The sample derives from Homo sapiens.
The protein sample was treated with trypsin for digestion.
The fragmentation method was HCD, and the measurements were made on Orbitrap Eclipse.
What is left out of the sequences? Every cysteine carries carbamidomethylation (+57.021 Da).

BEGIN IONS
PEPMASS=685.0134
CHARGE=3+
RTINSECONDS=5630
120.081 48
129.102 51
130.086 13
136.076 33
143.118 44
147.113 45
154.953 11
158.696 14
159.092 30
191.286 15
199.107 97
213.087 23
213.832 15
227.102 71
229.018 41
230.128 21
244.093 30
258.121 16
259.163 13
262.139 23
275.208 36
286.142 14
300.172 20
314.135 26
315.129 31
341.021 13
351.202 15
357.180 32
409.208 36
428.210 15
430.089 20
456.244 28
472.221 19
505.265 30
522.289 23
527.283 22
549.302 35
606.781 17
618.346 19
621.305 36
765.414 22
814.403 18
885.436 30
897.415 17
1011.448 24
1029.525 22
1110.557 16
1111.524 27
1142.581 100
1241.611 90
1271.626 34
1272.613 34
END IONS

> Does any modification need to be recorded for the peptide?
Yes. Present: deamidation on N14.

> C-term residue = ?
Lysine (K).

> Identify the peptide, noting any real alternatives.
VADQLWVPDTYFLN(deam)DKK
Reliability: very likely, 95%

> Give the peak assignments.
147.113 y1, 275.208 y2, 505.265 y4, 618.346 y5, 765.414 y6, 1029.525 y8, 1241.611 y10, 621.305 y10²⁺, 286.142 b3, 527.283 b5, 129.102 y1-H2O, 130.086 y1-NH3, 143.118 a2, 314.135 internal PDT, 315.129 internal ADQ, 120.081 imm(F), 136.076 imm(Y), 159.092 imm(W)

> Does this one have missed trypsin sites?
Missed cleavage count: 1; located after K16.

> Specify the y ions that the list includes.
y1, y2, y4, y5, y6, y8 and y10.

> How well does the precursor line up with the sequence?
Compared with the calculated m/z (685.0141), the error amounts to -1.0 ppm.

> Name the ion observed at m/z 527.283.
Assignment for m/z 527.283: b5, i.e. the first 5 residues (VADQL), charge 1+.